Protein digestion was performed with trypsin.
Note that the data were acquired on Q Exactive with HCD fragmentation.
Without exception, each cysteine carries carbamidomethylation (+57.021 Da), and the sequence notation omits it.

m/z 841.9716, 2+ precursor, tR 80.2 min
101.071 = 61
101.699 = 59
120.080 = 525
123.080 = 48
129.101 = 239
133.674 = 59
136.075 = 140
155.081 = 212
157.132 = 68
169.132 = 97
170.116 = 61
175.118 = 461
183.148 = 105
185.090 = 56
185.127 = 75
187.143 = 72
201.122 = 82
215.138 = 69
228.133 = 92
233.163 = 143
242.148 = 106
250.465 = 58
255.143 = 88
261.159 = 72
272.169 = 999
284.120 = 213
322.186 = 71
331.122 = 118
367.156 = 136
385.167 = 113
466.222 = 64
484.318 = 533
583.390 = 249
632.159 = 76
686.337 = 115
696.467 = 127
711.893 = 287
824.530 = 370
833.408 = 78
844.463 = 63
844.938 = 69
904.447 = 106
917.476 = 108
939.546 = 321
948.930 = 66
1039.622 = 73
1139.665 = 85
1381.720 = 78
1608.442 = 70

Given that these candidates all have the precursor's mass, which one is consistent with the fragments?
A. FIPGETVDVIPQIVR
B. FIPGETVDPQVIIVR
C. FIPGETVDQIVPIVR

Which one? C, FIPGETVDQIVPIVR.

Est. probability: 99%
Peak identities: 484.318 -> y4; 120.080 -> immonium F; 175.118 -> y1; 824.530 -> y7; 939.546 -> y8; 711.893 -> y13++; 583.390 -> y5; 284.120 -> internal-PGE; 155.081 -> internal-PG; 233.163 -> a2; 696.467 -> y6; 385.167 -> internal-PGET; 242.148 -> internal-QI; 1139.665 -> y10; 201.122 -> internal-TV; 261.159 -> b2; 101.071 -> immonium Q